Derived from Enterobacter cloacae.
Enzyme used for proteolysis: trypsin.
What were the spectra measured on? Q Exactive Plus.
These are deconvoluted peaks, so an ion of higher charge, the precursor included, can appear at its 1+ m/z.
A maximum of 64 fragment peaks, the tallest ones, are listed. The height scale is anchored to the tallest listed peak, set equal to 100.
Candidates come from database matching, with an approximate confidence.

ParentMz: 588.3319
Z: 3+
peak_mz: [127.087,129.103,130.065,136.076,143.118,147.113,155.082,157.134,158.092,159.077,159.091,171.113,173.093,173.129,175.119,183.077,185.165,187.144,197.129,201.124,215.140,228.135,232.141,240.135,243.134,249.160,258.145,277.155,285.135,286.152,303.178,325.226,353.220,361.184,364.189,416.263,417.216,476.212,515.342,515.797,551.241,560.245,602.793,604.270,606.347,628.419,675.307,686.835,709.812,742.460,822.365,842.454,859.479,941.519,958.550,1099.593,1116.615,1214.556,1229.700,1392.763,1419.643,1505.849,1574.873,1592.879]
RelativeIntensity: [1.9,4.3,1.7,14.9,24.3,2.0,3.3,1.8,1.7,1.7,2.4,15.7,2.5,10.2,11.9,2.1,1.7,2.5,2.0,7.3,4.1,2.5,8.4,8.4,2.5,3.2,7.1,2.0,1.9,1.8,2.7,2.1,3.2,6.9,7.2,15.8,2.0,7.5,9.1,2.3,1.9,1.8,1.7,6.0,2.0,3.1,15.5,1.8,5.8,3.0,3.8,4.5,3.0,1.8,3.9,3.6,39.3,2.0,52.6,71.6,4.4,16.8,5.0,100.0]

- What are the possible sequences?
  - AVSLYLSAVAATVREGR - confident

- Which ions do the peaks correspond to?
  1592.88 y15; 1392.76 y13; 1229.70 y12; 1116.62 y11; 143.12 a2; 1505.85 y14; 171.11 b2; 136.08 Imm-Y; 175.12 y1; 173.13 int. SL-CO; 240.14 b3-H2O; 232.14 y2; 201.12 int. SL; 364.19 int. SLY; 258.15 b3; 361.18 y3; 1574.87 y15-H2O; 842.45 y8-NH3; 958.55 y9; 1099.59 y11-NH3; 155.08 int. AT-H2O; 353.22 b4-H2O; 249.16 int. LY-CO; 859.48 y8; 173.09 int. AT; 606.35 y12-H2O²⁺; 277.16 int. LY; 286.15 int. RE; 941.52 y9-NH3; 159.08 int. SA; 158.09 y1-NH3

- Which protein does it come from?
  Small ribosomal subunit protein uS2 (rpsB, A0A176X538), residues 209 to 225.